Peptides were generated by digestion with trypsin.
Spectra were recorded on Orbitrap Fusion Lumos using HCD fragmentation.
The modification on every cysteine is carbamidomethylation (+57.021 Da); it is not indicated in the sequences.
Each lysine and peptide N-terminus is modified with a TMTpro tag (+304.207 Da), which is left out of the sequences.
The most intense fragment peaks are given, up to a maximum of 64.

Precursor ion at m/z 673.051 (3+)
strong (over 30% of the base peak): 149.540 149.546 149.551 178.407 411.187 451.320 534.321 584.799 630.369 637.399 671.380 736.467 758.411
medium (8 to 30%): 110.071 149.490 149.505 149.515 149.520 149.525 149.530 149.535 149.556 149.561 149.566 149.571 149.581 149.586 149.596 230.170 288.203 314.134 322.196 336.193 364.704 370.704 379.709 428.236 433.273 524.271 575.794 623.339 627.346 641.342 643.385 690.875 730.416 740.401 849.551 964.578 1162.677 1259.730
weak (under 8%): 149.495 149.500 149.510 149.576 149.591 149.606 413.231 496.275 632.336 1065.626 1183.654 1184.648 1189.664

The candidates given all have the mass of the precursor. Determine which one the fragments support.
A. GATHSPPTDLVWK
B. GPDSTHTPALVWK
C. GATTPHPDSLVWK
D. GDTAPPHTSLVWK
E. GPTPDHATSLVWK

Choice A (GATHSPPTDLVWK).

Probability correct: 0.99
Fragment annotation: 451.32 y1, 637.40 y2, 736.47 y3, 849.55 y4, 964.58 y5, 1065.63 y6, 1162.68 y7, 1259.73 y8, 630.37 y8 2+, 433.27 b2, 534.32 b3, 671.38 b4, 336.19 b4 2+, 758.41 b5, 379.71 b5 2+, 428.24 b6 2+, 584.80 b9 2+, 641.34 b10 2+, 690.88 b11 2+, 740.40 b5-H2O, 370.70 b5-H2O 2+, 575.79 b9-H2O 2+, 632.34 b10-H2O 2+, 643.39 a4, 730.42 a5, 314.13 internal-PTD, 411.19 internal-PPTD, 524.27 internal-PPTDL, 623.34 internal-PPTDLV, 110.07 imm(H)